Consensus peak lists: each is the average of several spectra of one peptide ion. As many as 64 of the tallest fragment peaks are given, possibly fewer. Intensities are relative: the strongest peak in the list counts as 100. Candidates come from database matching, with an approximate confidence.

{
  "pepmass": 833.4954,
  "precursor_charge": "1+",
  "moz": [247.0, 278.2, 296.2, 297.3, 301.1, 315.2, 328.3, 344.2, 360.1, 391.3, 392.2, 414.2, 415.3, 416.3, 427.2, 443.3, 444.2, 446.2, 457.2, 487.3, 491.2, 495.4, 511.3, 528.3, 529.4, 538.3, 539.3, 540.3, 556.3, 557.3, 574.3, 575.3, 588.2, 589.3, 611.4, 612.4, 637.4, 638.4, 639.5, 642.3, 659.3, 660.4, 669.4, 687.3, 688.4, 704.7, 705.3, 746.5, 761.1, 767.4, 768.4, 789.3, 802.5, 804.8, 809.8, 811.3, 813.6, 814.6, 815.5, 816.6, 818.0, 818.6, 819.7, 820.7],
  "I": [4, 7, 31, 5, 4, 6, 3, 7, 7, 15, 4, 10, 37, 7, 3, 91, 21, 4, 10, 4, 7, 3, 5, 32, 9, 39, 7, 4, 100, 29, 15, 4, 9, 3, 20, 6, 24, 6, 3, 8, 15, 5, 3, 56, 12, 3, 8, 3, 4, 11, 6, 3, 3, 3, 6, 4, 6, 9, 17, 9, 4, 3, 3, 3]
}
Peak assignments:
391.3  y3 +IMK
637.4  y5 +VF
296.2  b3 +PVV
443.3  b4 +F
556.3  b5 +I
687.3  b6 +M
415.3  a4
528.3  a5
659.3  a6
538.3  y4 or b5-H2O
815.5  p-H2O
392.2  y3 13C
444.2  b4 13C
557.3  b5 13C
638.4  y5 13C
688.4  b6 13C
Peptide: PVVFIMK
Estimated confidence: 99%
Not ruled out: none found
Molecular formula: C41H68N8O8S | Cleavages seen: 5 of 6 | Protein match: Dihydrolipoyllysine-residue acetyltransferase component of pyruvate dehydrogenase complex (aceF, P06959) | Protein positions: 459-465 | Protein's organism: Escherichia coli | Residues the ladder does not order: P1-V2

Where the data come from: The sample comes from Escherichia coli. Peptide fragmentation: CID. The fragment scans are low resolution (about ±0.5 m/z).